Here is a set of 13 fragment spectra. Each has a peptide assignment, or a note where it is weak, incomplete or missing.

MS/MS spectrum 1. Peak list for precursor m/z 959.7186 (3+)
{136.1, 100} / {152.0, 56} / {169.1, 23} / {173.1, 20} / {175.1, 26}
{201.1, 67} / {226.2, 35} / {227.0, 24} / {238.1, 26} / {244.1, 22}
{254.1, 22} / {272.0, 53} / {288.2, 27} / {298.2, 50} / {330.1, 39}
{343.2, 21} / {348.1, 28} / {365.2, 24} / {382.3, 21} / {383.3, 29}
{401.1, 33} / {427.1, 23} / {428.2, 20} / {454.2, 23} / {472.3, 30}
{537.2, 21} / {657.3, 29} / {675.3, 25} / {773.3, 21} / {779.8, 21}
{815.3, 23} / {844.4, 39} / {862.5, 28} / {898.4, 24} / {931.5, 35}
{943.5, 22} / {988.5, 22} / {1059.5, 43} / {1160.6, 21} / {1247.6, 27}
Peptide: unknown

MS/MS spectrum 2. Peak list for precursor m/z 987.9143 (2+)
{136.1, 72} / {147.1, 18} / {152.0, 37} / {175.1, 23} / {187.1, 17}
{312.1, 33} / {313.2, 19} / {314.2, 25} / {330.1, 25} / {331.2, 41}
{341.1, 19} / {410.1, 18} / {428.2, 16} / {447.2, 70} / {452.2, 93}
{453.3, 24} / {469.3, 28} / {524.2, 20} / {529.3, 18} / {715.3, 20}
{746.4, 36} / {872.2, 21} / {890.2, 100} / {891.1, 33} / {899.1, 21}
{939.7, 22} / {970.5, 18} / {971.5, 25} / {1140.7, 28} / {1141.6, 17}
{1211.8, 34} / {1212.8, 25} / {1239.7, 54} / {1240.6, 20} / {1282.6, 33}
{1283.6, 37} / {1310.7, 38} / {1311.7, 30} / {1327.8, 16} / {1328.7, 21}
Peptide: not identified

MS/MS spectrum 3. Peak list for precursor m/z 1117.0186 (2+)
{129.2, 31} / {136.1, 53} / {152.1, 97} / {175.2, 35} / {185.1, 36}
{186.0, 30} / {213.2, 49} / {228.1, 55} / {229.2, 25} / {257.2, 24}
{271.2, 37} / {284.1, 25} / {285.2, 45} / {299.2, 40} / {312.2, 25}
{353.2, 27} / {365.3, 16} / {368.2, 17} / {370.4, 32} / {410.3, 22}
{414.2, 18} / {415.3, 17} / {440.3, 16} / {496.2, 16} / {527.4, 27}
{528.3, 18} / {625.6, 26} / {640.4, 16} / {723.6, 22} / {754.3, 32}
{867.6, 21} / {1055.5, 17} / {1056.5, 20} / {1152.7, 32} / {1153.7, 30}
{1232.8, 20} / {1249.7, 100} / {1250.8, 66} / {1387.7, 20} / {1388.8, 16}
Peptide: no confident match

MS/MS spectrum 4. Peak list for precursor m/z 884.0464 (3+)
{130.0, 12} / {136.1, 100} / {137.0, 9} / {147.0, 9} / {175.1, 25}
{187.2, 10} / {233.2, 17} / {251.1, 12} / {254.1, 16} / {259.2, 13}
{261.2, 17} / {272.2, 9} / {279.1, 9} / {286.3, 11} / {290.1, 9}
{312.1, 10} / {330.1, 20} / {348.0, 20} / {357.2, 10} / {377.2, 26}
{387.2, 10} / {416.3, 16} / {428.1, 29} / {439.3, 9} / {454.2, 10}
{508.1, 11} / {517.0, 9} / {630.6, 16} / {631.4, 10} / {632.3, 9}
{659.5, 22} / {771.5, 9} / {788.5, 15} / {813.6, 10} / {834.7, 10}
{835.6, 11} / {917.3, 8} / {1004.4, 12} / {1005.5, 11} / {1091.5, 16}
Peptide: unknown

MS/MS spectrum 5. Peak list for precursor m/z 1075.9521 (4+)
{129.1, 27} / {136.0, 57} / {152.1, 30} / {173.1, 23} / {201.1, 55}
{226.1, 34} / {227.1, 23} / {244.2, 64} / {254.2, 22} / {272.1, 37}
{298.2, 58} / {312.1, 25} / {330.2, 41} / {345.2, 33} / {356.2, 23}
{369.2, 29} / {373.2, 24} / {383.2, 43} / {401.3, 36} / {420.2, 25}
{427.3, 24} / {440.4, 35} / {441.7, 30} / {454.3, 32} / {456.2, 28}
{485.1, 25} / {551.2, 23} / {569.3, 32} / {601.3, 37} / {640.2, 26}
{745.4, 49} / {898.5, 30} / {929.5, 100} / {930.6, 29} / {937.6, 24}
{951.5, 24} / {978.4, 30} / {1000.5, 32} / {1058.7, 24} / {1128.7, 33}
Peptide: no reliable match

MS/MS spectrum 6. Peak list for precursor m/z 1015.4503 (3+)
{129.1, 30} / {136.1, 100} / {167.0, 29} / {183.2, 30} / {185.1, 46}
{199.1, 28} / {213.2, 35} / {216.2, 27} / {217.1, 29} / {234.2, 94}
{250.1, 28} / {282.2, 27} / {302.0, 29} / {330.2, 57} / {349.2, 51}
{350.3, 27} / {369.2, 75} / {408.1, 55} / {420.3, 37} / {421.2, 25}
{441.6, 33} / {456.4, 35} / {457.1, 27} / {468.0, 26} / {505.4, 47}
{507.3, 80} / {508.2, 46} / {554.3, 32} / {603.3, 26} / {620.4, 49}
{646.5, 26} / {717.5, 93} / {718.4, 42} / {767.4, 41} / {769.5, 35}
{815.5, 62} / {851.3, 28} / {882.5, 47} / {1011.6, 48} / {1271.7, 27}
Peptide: VLS(ph)PLRS(ph)PPLLGSES(ph)PYEDFLSADSK
ID confidence: moderate, 80%
Not ruled out: VLS(ph)PLRS(ph)PPLLGS(ph)ESPYEDFLSADSK, very weak, 15%
Protein match: Microtubule-associated protein 1B (Map1b, P14873)
Location: 1389-1414
Fragment ions, taking the likeliest candidate: y1-H2O at 129.1, Y immonium at 136.1, a2 at 185.1, b2 at 213.2, y2-H2O at 216.2, y2-NH3 at 217.1, y2 at 234.2, b3-H3PO4 at 282.2, y3 at 349.2, y4 at 420.3, b8-H3PO4^2 or b7^2 at 457.1, b9-H3PO4^2 at 505.4, y5 at 507.3, b9^2 at 554.3, y6-NH3 at 603.3, y6 at 620.4, y7 at 767.4, b7-H3PO4 at 815.5, y8 at 882.5, y9 at 1011.6, y11 at 1271.7

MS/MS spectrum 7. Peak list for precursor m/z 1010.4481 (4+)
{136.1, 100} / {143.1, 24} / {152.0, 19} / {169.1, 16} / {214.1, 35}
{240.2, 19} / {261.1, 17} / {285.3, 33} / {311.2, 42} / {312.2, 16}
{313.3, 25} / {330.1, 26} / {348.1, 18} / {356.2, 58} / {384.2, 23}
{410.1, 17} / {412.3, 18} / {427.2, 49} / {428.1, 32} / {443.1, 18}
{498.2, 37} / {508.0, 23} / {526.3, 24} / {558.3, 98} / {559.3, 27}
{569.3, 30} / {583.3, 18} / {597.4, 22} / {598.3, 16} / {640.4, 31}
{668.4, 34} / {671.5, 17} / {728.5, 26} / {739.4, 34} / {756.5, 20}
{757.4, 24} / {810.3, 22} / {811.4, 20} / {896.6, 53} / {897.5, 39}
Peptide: no peptide assigned

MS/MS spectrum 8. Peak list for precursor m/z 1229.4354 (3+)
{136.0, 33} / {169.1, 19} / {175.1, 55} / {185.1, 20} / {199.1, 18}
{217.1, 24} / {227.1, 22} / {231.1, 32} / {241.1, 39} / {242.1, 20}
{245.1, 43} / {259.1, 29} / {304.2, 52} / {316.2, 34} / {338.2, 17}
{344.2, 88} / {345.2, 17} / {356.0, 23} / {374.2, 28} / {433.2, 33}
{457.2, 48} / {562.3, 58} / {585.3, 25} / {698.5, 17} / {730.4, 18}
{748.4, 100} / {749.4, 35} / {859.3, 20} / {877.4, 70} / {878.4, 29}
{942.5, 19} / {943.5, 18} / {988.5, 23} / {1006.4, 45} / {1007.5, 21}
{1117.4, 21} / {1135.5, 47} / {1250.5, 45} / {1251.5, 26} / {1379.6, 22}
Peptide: DDLLQLYS(ph)DSDDDDDEEDEEDEEEGEEEER
ID confidence: weak, 60%
Not ruled out: DDLLQLYSDS(ph)DDDDDEEDEEDEEEGEEEER, very weak, 35%
Protein match: Huntingtin-associated protein 1 (Hap1, O35668)
Location: 206-235
Fragment ions, taking the likeliest candidate: Y immonium at 136.0, y1 at 175.1, y3^2 at 217.1, b2 at 231.1, y2 at 304.2, a3 at 316.2, b3 at 344.2, y3 at 433.2, b4 at 457.2, y4 at 562.3, b5 at 585.3, b6 at 698.5, y6-H2O at 730.4, y6 at 748.4, y6 13C at 749.4, y7-H2O at 859.3, y7 at 877.4, y7 13C at 878.4, y8-H2O at 988.5, y8 at 1006.4, y8 13C at 1007.5, y9-H2O at 1117.4, y9 at 1135.5, y10 at 1250.5, y10 13C at 1251.5, y11 at 1379.6

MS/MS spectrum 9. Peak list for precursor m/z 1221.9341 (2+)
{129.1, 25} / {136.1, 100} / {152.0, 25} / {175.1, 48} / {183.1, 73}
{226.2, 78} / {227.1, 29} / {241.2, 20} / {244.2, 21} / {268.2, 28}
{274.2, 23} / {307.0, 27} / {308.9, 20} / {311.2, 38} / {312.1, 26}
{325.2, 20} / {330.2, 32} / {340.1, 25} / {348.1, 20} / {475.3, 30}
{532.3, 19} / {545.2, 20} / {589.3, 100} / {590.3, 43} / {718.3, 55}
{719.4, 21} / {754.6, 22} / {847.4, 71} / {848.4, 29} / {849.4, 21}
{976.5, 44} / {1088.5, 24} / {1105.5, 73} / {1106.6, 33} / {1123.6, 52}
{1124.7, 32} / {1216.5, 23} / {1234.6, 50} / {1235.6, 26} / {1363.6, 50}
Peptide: none found

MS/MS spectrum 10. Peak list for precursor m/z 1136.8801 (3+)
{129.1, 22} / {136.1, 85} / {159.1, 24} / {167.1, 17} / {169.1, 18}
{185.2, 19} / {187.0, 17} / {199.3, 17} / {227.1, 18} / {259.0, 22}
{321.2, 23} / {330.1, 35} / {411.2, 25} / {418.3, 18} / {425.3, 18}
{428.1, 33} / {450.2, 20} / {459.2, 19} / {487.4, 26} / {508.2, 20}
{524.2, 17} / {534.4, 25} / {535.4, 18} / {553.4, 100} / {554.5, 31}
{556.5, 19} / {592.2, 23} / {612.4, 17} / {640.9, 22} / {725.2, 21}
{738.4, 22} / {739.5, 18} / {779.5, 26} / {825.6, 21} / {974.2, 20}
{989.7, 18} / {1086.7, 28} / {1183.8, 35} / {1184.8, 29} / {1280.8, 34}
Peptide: none found

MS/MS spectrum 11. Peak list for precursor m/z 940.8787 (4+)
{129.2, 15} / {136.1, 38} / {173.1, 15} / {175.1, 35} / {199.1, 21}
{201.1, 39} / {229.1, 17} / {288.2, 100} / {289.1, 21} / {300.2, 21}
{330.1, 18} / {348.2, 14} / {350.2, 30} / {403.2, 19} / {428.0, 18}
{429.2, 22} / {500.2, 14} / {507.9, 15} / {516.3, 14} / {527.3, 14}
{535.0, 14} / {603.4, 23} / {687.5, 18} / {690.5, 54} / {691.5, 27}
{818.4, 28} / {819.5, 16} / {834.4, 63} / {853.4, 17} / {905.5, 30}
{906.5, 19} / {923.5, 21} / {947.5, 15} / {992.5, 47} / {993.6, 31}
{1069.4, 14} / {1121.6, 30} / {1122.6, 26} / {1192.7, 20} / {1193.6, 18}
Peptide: unidentified

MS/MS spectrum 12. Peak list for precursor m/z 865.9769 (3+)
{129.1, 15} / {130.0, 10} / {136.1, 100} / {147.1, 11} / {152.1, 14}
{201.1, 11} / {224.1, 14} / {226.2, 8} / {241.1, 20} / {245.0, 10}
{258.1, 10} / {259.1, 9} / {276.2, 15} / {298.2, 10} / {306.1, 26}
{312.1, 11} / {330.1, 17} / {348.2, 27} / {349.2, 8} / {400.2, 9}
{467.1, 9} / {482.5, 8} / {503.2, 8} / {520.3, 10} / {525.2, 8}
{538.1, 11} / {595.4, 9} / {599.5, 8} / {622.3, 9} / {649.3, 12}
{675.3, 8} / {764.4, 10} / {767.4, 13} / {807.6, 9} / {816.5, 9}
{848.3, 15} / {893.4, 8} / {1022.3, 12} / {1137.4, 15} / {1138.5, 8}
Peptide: unidentified

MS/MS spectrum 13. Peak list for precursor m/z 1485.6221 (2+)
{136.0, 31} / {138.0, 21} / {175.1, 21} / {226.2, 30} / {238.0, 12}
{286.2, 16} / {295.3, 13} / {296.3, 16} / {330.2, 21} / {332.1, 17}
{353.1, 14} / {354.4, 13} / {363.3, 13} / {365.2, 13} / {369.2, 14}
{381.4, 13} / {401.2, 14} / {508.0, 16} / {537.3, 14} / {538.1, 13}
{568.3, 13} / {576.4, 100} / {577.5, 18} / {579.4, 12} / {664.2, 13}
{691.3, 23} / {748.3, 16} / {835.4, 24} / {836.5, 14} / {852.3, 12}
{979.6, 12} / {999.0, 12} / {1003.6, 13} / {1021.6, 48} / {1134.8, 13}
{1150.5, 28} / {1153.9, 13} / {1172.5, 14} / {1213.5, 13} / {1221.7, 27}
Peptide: unassigned

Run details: This sample is of Mus musculus origin. The measurements were made on Orbitrap Fusion Lumos. Expect fragment mass errors of up to 0.5 m/z.